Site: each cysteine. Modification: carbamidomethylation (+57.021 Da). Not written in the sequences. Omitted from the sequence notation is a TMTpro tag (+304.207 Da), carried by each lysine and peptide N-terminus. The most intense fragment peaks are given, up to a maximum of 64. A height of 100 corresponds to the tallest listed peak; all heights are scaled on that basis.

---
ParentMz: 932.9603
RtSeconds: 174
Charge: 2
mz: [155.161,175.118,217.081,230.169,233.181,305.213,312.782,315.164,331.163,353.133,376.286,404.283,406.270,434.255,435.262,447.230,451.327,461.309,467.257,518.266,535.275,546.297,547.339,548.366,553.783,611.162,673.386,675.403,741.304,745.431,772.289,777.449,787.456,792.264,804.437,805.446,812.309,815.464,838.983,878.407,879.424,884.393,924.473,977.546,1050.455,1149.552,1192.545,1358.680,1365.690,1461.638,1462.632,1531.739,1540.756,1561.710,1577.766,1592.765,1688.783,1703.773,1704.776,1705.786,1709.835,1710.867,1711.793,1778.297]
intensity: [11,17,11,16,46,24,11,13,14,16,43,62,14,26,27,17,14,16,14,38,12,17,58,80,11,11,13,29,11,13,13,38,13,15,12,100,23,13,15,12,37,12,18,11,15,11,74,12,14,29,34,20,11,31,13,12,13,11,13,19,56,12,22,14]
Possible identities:
#1 VGPDAAGDCVTAASGGR | high, 99%
Molecular formula: C69[13C]7H126N22[15N]2O28S | Calculated mass: 1863.9070 Da | Mass error: -0.5 ppm | Explained intensity: 29% | Backbone bonds with an ion: 8 of 16 | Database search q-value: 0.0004 | Protein match: Inactive phospholipase C-like protein 1 (PLCL1, Q15111) | Position in protein: 25-41 | Organism: Homo sapiens | Stretches of unproven order: P3-D4, G7-D8, C9-T11, A13-G16
Assignments: 175.118 -> y1, 305.213 -> whole tag, 331.163 -> internal TAAS, 376.286 -> a1, 404.283 -> b1, 447.230 -> y5, 461.309 -> b2, 518.266 -> y6, 673.386 -> b4, 815.464 -> b6, 878.407 -> y9, 1050.455 -> y11, 1192.545 -> y13, 1461.638 -> y16, 1462.632 -> y16 isotope

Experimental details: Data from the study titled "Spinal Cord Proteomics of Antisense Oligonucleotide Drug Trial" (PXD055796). This one is from Homo sapiens. Proteolysis: trypsin. Instrument used: Orbitrap Astral. Fragmentation used: HCD.